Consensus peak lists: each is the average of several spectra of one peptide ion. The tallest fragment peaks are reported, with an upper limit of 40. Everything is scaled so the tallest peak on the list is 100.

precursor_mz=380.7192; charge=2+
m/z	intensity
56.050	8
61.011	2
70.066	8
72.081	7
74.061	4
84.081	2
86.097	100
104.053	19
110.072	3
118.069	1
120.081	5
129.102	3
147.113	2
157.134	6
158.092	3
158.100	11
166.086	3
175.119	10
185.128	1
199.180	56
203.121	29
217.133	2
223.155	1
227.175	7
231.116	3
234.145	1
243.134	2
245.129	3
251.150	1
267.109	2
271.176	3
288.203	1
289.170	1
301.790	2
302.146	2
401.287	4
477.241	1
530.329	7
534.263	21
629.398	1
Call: LIGGTSGR
Probability: 0.90
Other candidates: none
Modified residues: none | Elemental formula: C31H57N11O11 | Theoretical neutral mass: 759.4239 Da | Source protein: Pyruvate dehydrogenase E1 component (aceE, P0AFG8) | Order taken from the database: G4-G7
Interpreted peaks: [(74.061, "immonium T"), (86.097, "immonium L/I"), (158.092, "y1-NH3+"), (175.119, "y1+"), (199.180, "a2+"), (227.175, "b2+"), (302.146, "y3-NH3+"), (477.241, "y5+"), (534.263, "y6+")]

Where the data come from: Sampled organism(s): Escherichia coli. Fragmentation was carried out by HCD.